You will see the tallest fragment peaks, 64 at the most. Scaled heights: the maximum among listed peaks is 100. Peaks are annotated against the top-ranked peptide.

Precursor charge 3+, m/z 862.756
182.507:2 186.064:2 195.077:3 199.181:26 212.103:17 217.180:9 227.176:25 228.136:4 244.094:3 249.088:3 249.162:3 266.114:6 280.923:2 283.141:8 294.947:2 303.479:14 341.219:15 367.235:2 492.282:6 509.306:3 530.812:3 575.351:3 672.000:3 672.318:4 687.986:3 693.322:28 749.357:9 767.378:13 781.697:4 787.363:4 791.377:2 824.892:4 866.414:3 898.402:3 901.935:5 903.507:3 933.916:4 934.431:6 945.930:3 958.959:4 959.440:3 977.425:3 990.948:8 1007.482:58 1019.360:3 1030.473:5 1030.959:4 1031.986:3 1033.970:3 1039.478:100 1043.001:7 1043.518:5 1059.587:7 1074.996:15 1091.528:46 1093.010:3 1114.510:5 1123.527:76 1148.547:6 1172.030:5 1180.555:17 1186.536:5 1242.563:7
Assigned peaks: y18^2 = 1039.478, y20^2 = 1123.527, y18-CH4SO^2 = 1007.482, y20-CH4SO^2 = 1091.528, a2 = 199.181, b2 = 227.176, internal NP = 212.103, y21^2 = 1180.555, b3 = 341.219, y19^2 = 1074.996, y13^2 = 767.378, internal NPA = 283.141, y17^2 = 990.948, y9 = 1059.587, y19-CH4SO^2 = 1043.001, y21-CH4SO^2 = 1148.547, b5-NH3 = 492.282, y20-H2O^2 = 1114.510, y16-CH4SO^2 = 901.935, y21-NH3^2 = 1172.030, y18-H2O^2 = 1030.473, y16^2 = 933.916, y18-NH3^2 = 1030.959, y14^2 = 824.892, y21^3 = 787.363, internal LN = 228.136, y15-CH4SO^2 = 866.414, b5 = 509.306, y5 = 575.351, y15^2 = 898.402
Top hit: LLNPAPNAM[+15.9949]DTEEDRQAEISSLR [near certain, 99%]
Mods: oxidation on M9
Calculated monoisotopic mass: 2585.2391 Da
Backbone bonds with an ion: 11 of 22
Protein's organism: Drosophila melanogaster
Residues whose order the peaks leave open: T11-D14, R15-E18, I19-R23

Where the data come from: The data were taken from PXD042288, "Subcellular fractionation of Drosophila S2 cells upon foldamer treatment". organism=Drosophila melanogaster. Sample details: material: cultured cells; medium: Schneider's Drosophila medium; time: 48 h. Cleavage enzyme: trypsin. Spectra from Q Exactive HF, fragmentation method HCD.